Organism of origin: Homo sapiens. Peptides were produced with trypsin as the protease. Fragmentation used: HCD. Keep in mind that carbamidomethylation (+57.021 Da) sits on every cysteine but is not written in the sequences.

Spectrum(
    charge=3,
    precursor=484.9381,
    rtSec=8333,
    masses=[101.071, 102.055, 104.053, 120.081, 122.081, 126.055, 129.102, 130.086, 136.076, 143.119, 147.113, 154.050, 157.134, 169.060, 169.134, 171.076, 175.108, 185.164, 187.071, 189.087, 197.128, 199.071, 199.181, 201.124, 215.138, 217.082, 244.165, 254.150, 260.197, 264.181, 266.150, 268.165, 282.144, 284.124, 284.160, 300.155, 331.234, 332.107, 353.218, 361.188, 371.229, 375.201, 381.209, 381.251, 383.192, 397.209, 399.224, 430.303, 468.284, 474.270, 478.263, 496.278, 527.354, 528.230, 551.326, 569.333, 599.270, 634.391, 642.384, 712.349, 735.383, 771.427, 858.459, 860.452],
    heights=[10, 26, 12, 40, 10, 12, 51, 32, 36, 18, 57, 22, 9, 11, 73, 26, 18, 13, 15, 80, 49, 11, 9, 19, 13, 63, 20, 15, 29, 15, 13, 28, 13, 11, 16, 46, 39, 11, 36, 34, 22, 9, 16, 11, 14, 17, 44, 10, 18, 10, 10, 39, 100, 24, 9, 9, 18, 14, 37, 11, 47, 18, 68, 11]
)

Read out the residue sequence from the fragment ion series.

Since the precursor at m/z 484.9381 has charge 3+, its neutral mass is 1451.792 Da.

y ions read from the C-terminal end; the starting point is water plus a proton (19.018):
y1 147.113: +128.095 = K
y2 260.197: +113.084 = L/I
y3 331.234: +71.037 = A
y4 430.303: +99.069 = V
y5 527.354: +97.051 = P
y6 642.384: +115.030 = D
y7 771.427: +129.043 = E
y8 858.459: +87.032 = S
From the final y ion to the whole peptide (MH+): 594.34 = an unresolved gap

The b-ion series, read from the N-terminus, with a start of 1.007 (one proton):
b? 187.071: +186.064 = tentatively W, or A + D, or E + G, order unknown
b? 300.155: +113.084 = L/I
b? 399.224: +99.069 = V
b? 496.278: +97.054 = P

From b 496.278, y 858.459 and the neutral mass: 99.07 = V

These singly charged ions give only part of the sequence: [186.064]LVPVSEDPVALK. I and L are not distinguished.

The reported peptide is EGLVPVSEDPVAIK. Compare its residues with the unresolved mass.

186.064 Da is EG, whose residues add up to 186.064.
Peptide mass: 1451.787 Da (calculated).

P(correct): 99%
Peak identities:
- y5, 527.354
- y8, 858.459
- y1, 147.113
- y1-H2O, 129.102
- b3, 300.155
- b4, 399.224
- y3, 331.234
- b5, 496.278
- y6, 642.384
- y1-NH3, 130.086
- y2, 260.197
- internal-PVA, 268.165
- a1, 102.055
- internal-PVSED, 528.230
- a4, 371.229
- y7, 771.427
- a5, 468.284
- internal-PVS, 284.160
- b2, 187.071
- y5 2+, 264.181
- internal-DPVA, 383.192
- internal-PVS-H2O, 266.150
- b3-H2O, 282.144
- internal-PVAI, 381.251
- b2-H2O, 169.060
- internal-SED, 332.107
- b5-H2O, 478.263
- y4, 430.303